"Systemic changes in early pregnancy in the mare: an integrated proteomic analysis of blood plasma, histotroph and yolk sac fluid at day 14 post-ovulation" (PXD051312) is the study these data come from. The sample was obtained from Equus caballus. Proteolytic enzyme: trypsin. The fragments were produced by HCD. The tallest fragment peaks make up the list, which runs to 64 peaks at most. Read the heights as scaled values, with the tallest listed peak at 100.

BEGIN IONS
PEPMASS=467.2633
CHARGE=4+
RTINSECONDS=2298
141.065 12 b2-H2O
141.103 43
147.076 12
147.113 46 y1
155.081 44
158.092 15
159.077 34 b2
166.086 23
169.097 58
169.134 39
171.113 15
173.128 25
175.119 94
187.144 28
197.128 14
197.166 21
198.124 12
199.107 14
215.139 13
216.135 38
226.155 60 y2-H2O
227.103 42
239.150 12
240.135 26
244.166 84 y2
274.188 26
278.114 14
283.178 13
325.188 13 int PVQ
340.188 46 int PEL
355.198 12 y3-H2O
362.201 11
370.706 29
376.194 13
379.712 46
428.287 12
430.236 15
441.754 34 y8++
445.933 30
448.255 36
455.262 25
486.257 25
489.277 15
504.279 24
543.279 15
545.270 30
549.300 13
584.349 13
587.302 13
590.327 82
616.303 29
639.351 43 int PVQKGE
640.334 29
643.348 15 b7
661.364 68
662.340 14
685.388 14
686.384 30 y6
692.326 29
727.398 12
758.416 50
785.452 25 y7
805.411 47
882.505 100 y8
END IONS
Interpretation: ASATSKPELVPVQKGEPK
P(correct): 0.90
Chemical formula: C82H140N22O27
Error: -0.9 ppm
Share of listed intensity explained: 29%
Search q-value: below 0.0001
Source protein: PDZ and LIM domain 5 (PDLIM5, A0A3Q2I803)
Position in protein: 84-101
Precursor neutral mass: 1865.024 Da
Stretches of unproven order: A1-S2, A3-P7, E8-V10, Q13-E16